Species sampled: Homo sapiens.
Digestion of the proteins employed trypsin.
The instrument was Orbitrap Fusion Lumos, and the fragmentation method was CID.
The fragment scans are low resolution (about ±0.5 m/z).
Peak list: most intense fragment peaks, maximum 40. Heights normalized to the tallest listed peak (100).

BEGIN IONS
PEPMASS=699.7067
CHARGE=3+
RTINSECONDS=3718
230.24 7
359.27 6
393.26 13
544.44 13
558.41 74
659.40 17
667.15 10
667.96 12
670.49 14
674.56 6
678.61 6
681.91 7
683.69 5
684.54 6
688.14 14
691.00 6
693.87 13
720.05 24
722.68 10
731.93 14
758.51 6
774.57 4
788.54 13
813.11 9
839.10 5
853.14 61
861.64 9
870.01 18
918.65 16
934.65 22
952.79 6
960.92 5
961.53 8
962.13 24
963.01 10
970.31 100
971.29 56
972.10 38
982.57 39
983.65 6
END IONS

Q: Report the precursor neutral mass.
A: The calculation (m/z − 1.00728) × 3 returns 2096.098 Da.

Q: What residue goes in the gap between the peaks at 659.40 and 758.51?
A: gap=99.11; residue=valine (V); residue mass=99.07

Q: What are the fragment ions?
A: y3 = 393.26; y8 = 982.57; y9^2+ = 670.49; y10^2+ = 720.05; y12^2+ = 813.11; y13^2+ = 870.01; b1 = 359.27; b4 = 659.40; b5 = 758.51; b6^2+ = 558.41; b9^2+ = 731.93; b10^2+ = 788.54; b11^2+ = 853.14; b12^2+ = 918.65; b13^2+ = 962.13; parent-18^3+ = 693.87; y8 isotope = 983.65

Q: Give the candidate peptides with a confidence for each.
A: [TMT6plex]-ENGEVK[TMT6plex]PYSIEMSR
Conf.: confident
Also possible: n/a

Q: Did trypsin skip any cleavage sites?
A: No.